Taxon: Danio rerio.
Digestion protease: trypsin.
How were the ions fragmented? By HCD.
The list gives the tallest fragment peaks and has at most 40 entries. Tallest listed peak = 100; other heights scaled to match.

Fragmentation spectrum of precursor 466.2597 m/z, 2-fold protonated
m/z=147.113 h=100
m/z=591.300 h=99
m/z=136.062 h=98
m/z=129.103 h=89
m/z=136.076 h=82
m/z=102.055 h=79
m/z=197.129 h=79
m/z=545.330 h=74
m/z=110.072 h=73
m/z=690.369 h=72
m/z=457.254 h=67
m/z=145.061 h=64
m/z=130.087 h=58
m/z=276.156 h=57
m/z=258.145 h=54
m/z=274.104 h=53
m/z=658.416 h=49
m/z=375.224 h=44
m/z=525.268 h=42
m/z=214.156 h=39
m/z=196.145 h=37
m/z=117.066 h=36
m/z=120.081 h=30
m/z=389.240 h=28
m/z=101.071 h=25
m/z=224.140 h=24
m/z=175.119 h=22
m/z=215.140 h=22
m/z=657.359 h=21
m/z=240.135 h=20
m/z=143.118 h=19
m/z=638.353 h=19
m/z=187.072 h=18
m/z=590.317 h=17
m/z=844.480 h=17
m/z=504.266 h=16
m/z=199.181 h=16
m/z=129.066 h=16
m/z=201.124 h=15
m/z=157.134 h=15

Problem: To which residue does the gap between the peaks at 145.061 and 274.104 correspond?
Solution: The gap comes to 129.043. The residue that fits is glutamate (E), residue mass 129.043.

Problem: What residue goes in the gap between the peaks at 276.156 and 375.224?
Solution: That is a gap of 99.068, so it matches valine (V) (residue mass 99.068).

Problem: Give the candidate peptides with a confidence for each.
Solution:
* SGELGIVEK: firm

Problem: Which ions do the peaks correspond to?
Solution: imm(E) = 102.055, a(2) = 117.066, y(1)-H2O = 129.103, y(1)-NH3 = 130.087, b(2) = 145.061, y(1) = 147.113, y(2)-H2O = 258.145, b(3) = 274.104, y(2) = 276.156, y(3) = 375.224, parent-H2O++ = 457.254, y(5) = 545.330, b(7)-H2O = 638.353, y(6) = 658.416, y(8) = 844.480

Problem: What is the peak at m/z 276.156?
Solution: The ion observed at m/z 276.156 is y(2). It represents the last 2 residues (EK), charge 1+.

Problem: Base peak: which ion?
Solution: The m/z 147.113 peak is y(1), meaning the last residue (K), charge 1+.